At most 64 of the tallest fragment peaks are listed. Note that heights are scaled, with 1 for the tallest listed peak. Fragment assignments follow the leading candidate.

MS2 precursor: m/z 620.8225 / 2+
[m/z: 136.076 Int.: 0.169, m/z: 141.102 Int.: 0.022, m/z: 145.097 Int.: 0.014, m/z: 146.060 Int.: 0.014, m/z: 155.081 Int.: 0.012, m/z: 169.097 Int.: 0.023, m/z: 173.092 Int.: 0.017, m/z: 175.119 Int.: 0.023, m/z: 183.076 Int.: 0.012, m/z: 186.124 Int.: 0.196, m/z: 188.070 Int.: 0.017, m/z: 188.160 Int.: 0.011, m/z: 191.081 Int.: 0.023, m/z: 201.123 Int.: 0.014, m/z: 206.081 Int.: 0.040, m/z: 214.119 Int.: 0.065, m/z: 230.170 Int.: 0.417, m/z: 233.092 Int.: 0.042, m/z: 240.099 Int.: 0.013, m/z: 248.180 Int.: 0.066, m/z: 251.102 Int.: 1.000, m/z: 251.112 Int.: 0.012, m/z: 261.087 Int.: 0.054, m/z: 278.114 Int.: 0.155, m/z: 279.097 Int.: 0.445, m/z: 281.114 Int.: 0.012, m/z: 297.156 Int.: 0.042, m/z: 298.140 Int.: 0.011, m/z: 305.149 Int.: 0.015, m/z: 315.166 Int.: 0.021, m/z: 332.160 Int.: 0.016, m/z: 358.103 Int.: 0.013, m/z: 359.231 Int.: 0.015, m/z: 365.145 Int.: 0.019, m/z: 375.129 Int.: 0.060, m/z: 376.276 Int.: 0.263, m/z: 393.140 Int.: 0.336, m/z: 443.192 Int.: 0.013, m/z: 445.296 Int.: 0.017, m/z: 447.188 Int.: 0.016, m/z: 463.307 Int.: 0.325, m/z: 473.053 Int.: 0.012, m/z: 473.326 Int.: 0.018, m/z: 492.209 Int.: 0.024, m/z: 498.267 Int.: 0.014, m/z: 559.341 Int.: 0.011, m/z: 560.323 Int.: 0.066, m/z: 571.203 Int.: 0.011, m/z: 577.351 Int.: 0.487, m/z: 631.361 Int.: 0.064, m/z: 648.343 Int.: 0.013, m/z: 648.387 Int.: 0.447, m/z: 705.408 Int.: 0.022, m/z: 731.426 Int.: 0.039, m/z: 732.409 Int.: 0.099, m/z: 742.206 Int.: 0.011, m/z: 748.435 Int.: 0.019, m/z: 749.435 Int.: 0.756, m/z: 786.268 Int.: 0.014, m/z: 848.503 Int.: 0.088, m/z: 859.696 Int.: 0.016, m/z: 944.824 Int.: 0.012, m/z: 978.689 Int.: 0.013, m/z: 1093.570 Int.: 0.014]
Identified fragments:
* 136.076 = immonium Y
* 145.097 = int TA-CO
* 155.081 = int TA-H2O
* 173.092 = int TA
* 186.124 = int NV-CO
* 201.123 = int VT
* 214.119 = int NV
* 230.170 = cleaved tag
* 251.102 = a2
* 261.087 = b2-H2O
* 278.114 = int YN
* 279.097 = b2
* 297.156 = int NVT-H2O
* 315.166 = int NVT
* 365.145 = a3
* 375.129 = b3-H2O
* 376.276 = y1
* 393.140 = b3
* 445.296 = y2-H2O
* 463.307 = y2
* 492.209 = b4
* 559.341 = y3-H2O
* 560.323 = y3-NH3
* 577.351 = y3
* 631.361 = y4-NH3
* 648.387 = y4
* 731.426 = y5-H2O
* 732.409 = y5-NH3
* 749.435 = y5
* 848.503 = y6
Match: DYNVTANSK[+229.1629] [99%]
Formula: C50[13C]4H86N13[15N]O19 | Calculated monoisotopic mass: 1239.6298 Da | Protein: L-lactate dehydrogenase A chain (LDHA, P00338) | Position in protein: 82-90 | Residues whose order the peaks leave open: D1-Y2

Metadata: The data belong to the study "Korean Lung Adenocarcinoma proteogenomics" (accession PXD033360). The origin of the sample is Homo sapiens. The sample: material: lung tissue; clinical group: never-smoker lung adenocarcinoma without EGFR or ALK alteration; extract: tryptic peptides, high-pH reversed-phase fraction, global proteome; fraction: 17. Digest: trypsin. Instrument = Q Exactive; fragmentation = HCD.